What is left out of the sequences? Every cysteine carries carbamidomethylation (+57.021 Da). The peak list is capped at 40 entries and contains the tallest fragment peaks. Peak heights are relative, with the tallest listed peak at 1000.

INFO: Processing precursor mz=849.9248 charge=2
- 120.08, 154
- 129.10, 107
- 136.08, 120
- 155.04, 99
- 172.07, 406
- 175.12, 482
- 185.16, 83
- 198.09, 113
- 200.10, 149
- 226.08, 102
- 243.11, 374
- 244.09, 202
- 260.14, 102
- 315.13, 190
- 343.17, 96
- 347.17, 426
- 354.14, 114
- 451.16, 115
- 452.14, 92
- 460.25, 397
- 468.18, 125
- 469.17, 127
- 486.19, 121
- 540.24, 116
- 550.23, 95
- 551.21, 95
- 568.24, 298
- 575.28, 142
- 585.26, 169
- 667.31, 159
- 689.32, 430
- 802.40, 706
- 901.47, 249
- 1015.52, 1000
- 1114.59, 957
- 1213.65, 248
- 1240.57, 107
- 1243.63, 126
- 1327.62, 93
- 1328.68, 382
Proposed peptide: GNAQDVVNVINDIGDR 99%
Calculated monoisotopic mass: 1697.8333 Da | Error: +1.0 ppm | Explained intensity: 83% | Bonds covered: 13 of 15 | Stretches of unproven order: G1-N2, G14-D15
Peak labels: y1 = 175.12, y3 = 347.17, y4 = 460.25, y5 = 575.28, y6 = 689.32, y7 = 802.40, y8 = 901.47, y9 = 1015.52, y10 = 1114.59, y11 = 1213.65, y12 = 1328.68, b2 = 172.07, b3 = 243.11, b5 = 486.19, b6 = 585.26, b2-NH3 = 155.04, b3-NH3 = 226.08, b4-NH3 = 354.14, b5-H2O = 468.18, b5-NH3 = 469.17, b6-NH3 = 568.24, b7-NH3 = 667.31, internal AQ = 200.10, internal QD = 244.09, internal AQD = 315.13

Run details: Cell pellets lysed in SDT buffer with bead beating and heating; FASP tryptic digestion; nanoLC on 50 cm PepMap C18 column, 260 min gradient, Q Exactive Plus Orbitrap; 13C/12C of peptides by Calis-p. Sample conditions: organism: cyanobacterial consortium (Candidatus Phormidium alkaliphilum with heterotrophic bacteria); material: cell pellet; treatment: 13C-bicarbonate (2% 13C); setting: stirred photobioreactor, 16:8 h light:dark. Proteins were subjected to digestion with trypsin. Fragmentation used: HCD.